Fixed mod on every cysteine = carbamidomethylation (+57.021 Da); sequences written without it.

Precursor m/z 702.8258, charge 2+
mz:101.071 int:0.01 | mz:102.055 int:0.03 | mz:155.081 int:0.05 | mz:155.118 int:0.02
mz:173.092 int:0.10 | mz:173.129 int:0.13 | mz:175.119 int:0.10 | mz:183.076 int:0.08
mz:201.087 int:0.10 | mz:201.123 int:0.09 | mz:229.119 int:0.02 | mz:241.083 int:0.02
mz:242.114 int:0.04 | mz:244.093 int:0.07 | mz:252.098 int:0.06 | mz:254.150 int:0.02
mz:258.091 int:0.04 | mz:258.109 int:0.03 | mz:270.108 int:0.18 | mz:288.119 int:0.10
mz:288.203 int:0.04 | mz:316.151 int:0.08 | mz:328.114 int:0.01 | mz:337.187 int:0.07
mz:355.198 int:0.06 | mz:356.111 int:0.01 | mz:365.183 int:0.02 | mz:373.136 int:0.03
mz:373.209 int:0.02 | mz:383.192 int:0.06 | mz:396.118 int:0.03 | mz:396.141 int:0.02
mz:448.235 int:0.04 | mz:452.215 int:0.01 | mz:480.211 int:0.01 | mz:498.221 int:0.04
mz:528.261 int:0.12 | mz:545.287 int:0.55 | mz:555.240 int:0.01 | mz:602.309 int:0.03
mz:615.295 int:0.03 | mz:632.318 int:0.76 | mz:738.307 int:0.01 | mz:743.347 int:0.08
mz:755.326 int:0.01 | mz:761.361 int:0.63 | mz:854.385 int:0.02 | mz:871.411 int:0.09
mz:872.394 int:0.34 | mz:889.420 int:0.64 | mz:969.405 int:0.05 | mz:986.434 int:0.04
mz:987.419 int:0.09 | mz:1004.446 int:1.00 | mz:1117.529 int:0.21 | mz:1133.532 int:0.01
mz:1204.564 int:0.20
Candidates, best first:
1) EASLDQESPCIR (firm)
Modified residues: only the fixed ones
Molecular formula: C56H93N17O23S
Intensity explained: 91%
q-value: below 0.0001
Assigned peaks:
1004.446 → y8
632.318 → y5
889.420 → y7
761.361 → y6
545.287 → y4
872.394 → y7-17
1117.529 → y9
1204.564 → y10
270.108 → b3-18
173.129 → internal SL-28
528.261 → y4-17
175.119 → y1
201.087 → b2
288.119 → b3
173.092 → a2
987.419 → y8-17
201.123 → internal SL
871.411 → y7-18
743.347 → y6-18
183.076 → b2-18
316.151 → internal SLD
244.093 → internal DQ
383.192 → b4-18
986.434 → y8-18
498.221 → b5-18
258.091 → internal PC
288.203 → y2
448.235 → y3
102.055 → a1
373.136 → internal DQE
258.109 → internal QE
615.295 → y5-17
229.119 → internal LD
755.326 → b7-18
101.071 → imm. Q

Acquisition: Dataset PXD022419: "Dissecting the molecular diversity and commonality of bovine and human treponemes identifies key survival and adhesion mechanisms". Sample details: organism: Treponema phagedenis; material: cell pellet. Proteolysis was carried out with trypsin. Measurements were performed with Q Exactive as the instrument.